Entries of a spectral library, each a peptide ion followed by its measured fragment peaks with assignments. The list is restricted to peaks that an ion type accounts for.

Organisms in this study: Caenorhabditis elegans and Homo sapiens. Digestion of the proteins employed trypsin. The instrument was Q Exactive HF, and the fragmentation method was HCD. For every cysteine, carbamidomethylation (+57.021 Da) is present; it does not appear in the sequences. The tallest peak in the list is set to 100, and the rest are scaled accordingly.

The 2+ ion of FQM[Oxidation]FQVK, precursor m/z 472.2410
72.081|18[imm V] 84.045|7[imm Q-17] 84.081|16[imm K-17]
101.072|9[imm Q] 104.053|3[imm M] 120.081|100[imm F]
129.102|45[y1-18] 130.086|18[y1-17] 147.113|29[y1]
246.181|8[y2] 259.108|5[b2-17] 276.131|10[b2]
357.215|2[y3-17] 359.169|4[b3-64] 374.241|2[y3]
423.168|6[b3] 521.310|5[y4] 604.349|7[y5-64]
668.341|5[y5] 732.401|2[y6-64] 779.381|2[y6-17]
How sure: 99%

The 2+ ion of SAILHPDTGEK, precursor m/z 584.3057
84.045|10[imm E-18] 84.081|26[imm K-17] 86.097|100[imm L/I]
88.040|12[imm D] 102.055|16[imm E] 110.072|61[imm H]
129.103|46[y1-18] 130.086|30[y1-17] 131.082|13[a2]
147.113|51[y1] 157.134|4[internal AI-28] 159.077|28[b2]
185.128|5[internal AI] 187.072|13[internal GE] 213.087|4[internal PD]
223.156|8[internal LH-28] 235.119|6[internal HP] 244.166|11[a3]
251.151|12[internal LH] 254.150|3[b3-18] 258.144|7[y2-18]
272.160|43[b3] 333.179|5[y3] 357.251|6[a4]
364.235|7[internal ILH] 385.245|4[b4] 392.185|14[y7^2]
434.225|28[y4] 448.725|5[y8^2] 500.200|9[internal PDTGE]
549.251|9[y5] 628.293|6[y6-18] 646.305|72[y6]
783.361|21[y7] 896.451|14[y8]
How sure: 99%